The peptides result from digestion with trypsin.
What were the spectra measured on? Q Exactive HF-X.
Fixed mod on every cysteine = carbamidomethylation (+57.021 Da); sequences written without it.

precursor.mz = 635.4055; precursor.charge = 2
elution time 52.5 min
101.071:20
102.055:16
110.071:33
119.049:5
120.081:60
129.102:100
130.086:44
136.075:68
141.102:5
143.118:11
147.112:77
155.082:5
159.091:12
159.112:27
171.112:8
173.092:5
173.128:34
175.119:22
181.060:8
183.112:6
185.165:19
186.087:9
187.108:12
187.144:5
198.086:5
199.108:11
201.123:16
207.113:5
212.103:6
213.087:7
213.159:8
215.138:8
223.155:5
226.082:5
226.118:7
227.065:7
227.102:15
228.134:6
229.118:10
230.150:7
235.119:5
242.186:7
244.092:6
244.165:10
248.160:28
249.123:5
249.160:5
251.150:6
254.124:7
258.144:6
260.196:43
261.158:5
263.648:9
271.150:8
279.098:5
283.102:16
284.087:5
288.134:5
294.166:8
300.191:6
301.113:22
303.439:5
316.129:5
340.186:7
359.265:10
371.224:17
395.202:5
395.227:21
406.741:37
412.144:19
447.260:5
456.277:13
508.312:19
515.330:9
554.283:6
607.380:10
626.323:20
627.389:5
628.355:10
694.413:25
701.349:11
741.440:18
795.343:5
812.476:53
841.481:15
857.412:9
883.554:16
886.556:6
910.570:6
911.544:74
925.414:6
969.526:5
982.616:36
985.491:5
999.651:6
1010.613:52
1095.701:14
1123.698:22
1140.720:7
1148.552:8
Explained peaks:
mz,ion
147.11,y1 +K
260.20,y2 +L
359.27,y3 +V
999.65,y9
271.15,b2 +NR
628.36,b5 +PFL
741.44,b6 +I
371.22,b6++
812.48,b7 +A
406.74,b7++
911.54,b8 +V
456.28,b8++
1010.61,b9 +V
1123.70,b10 +L
129.10,y1-H2O
130.09,y1-NH3
242.19,y2-H2O
254.12,b2-NH3
883.55,a8
982.62,a9
1095.70,a10
120.08,immonium F
Best match: NRPFLIAVVLK, probability 99%
Mods: none | Calculated monoisotopic mass: 1268.7969 Da | Bond coverage: 7 of 10 | Precursor neutral mass: 1268.796 Da | Specificity: one end was not made by the enzyme | Residues the ladder does not order: N1-R2, P3-L5